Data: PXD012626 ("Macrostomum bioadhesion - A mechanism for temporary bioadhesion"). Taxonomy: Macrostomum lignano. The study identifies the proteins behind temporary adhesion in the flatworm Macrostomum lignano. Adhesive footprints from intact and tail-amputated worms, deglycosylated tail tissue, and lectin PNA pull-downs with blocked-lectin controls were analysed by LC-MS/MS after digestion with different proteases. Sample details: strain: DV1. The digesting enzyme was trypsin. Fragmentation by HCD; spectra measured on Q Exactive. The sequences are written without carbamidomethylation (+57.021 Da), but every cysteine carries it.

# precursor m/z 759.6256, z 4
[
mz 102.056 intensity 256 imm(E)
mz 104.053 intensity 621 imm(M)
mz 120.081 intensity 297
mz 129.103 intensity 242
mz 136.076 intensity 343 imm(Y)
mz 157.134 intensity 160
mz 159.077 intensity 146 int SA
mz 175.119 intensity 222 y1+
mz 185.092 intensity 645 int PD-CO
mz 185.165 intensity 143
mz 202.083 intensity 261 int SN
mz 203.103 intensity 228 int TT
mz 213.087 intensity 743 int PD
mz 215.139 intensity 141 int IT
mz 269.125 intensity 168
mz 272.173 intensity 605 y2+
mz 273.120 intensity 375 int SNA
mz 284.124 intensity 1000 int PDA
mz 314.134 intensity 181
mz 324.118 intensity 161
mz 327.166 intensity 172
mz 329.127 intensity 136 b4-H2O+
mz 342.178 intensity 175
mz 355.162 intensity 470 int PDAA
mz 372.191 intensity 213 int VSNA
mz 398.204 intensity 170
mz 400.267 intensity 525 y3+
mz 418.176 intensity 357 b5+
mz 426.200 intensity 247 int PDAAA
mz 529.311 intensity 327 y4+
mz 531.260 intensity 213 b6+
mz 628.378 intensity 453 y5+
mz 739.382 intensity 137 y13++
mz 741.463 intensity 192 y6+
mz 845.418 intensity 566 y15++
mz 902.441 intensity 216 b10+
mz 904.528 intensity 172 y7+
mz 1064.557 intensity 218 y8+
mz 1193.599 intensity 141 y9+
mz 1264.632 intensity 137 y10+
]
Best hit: AGMSAIVSNAITTEPDAAAAECYIVEKPR
ID confidence: high, 99%
Other possibilities: none found
Modifications: only the fixed ones | Formula: C129H211N35O45S2 | Monoisotopic mass: 3034.4740 Da | Error: -0.2 ppm | Bond coverage: 15 of 28 | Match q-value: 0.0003 | Precursor neutral mass: 3034.473 Da